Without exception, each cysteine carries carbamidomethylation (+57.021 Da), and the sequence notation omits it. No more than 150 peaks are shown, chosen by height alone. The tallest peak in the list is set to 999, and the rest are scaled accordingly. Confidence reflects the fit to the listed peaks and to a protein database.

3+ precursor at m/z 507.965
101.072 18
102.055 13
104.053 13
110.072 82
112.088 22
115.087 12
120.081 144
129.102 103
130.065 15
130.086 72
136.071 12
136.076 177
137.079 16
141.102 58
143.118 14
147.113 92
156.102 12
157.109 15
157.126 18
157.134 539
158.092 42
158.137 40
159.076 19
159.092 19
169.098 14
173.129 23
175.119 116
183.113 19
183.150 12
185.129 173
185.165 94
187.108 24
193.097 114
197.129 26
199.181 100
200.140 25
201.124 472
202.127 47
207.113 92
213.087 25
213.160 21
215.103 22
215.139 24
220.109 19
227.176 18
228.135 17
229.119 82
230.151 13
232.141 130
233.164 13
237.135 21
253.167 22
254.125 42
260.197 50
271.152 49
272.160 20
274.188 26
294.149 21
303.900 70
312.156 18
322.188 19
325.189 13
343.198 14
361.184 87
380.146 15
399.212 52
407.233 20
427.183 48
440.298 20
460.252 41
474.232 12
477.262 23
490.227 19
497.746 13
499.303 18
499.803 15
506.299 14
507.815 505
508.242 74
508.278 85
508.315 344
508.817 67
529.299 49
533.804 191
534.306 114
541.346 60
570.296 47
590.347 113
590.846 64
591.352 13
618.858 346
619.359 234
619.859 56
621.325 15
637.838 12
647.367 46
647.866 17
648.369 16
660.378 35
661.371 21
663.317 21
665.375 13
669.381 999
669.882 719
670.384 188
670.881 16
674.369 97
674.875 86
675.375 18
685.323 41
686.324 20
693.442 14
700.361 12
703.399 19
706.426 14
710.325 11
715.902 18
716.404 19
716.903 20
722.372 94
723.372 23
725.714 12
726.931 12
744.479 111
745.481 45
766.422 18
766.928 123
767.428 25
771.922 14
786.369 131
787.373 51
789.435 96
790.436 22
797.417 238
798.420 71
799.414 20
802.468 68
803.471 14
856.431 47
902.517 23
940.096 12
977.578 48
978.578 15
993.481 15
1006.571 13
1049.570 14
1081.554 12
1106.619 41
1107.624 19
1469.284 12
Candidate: AITGILRPPLEQ[Deamidated]GR
Est. probability: 0.99
Other candidates: -
Mods: deamidation on Q12
Formula: C67H116N20O20
Calculated monoisotopic mass: 1520.8675 Da
Intensity explained: 48%
Protein's organism: Homo sapiens
Order not fixed by the main ion series: A1-I2, P9-L10
Peak annotations: imm E = 102.055 | imm R-NH3 = 112.088 | y1-H2O = 157.109 | a2 = 157.134 | y1-NH3 = 158.092 | a2+i = 158.137 | internal-TG = 159.076 | y1 = 175.119 | b2 = 185.129 | internal-IT-H2O = 197.129 | internal-IL-CO = 199.181 | internal-IT = 215.139 | internal-IL = 227.176 | y2 = 232.141 | internal-ITG = 272.160 | b4-H2O = 325.189 | b4 = 343.198 | y3 = 361.184 | y7^2 = 399.212 | internal-GILR = 440.298 | y8^2 = 477.262 | y4 = 490.227 | y9^2 = 533.804 | y9^2+i = 534.306 | y10^2 = 590.347 | y10^2+i = 590.846 | y10^2+2i = 591.352 | y11^2 = 618.858 | y11^2+i = 619.359 | y11^2+2i = 619.859 | y12-H2O^2 = 660.378 | b13-H2O^2 = 665.375 | y12^2 = 669.381 | y12^2+i = 669.882 | y12^2+2i = 670.384 | y12^2+3i = 670.881 | y6 = 700.361 | y7 = 797.417 | y7+i = 798.420 | y9-NH3 = 1049.570

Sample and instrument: Origin (species): Homo sapiens. Conditions of this sample: material: stimulated saliva; extract: LysC and trypsin digest; method: nano-LC C18 reversed phase, Q Exactive HF, top12 DDA HCD. Digestion of the proteins employed trypsin. Which fragmentation method? HCD.